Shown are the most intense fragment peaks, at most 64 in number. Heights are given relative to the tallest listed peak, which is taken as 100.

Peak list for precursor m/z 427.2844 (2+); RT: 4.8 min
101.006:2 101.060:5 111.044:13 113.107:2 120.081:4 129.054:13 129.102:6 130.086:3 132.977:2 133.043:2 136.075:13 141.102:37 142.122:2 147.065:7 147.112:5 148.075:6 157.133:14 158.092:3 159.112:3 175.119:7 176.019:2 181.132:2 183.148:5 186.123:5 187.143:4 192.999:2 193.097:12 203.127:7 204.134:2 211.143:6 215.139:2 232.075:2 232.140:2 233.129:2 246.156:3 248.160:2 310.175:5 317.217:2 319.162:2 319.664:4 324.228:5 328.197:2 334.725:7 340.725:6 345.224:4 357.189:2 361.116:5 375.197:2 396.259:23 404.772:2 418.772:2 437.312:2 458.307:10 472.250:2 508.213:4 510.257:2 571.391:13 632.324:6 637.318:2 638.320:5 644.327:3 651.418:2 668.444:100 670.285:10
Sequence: (cam)-KPIIIGR
P(correct): 0.75
Lower-ranked matches: K(cam)PIIIGR (confidence 0.15)
The fragments leave the site open.
Peak assignments for the leading candidate: 175.119 is y1; 232.140 is y2; 345.224 is y3; 458.307 is y4; 571.391 is y5; 668.444 is y6; 334.725 is y6^2+; 186.123 is b1; 396.259 is b3; 158.092 is y1-NH3; 328.197 is y3-NH3; 651.418 is y6-NH3; 418.772 is parent-NH3^2+; 183.148 is int(PI-CO); 211.143 is int(PI); 324.228 is int(PII); 437.312 is int(PIII)

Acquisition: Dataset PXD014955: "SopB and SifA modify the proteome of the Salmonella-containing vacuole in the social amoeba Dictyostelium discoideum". Species in the dataset: Dictyostelium discoideum and Salmonella enterica subsp. enterica serovar Typhimurium str. 14028S. Sample details: fraction: gel slice 6. Proteins were subjected to digestion with trypsin. Fragment spectra were generated by HCD and measured on Q Exactive.